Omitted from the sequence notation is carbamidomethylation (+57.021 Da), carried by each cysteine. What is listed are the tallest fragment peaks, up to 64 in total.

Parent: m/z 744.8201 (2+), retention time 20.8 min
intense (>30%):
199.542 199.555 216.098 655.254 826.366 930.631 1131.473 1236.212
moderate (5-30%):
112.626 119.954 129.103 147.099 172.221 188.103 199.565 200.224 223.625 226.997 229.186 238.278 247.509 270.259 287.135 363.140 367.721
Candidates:
* NTAASSMAEHCGPR, probability 0.90
Modified residues: only the fixed ones | Elemental formula: C57H93N21O22S2 | Error: +0.7 ppm | Matched intensity: 30% | Bond coverage: 4 of 13 | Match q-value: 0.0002 | Protein match: Syntaxin binding protein-1,2,3, putative (A0A3Q0KP16) | Neutral mass: 1487.626 Da | Order taken from the database: N1-T2, S5-M7, A8-R14
Annotation: 826.366 = y7, 1131.473 = y10, 216.098 = b2, 287.135 = b3, 188.103 = a2

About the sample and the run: This one is from Schistosoma mansoni. Conditions of this sample: material: esophageal fragment; time: adult, 45 days after mouse infection. Digestion of the proteins employed trypsin.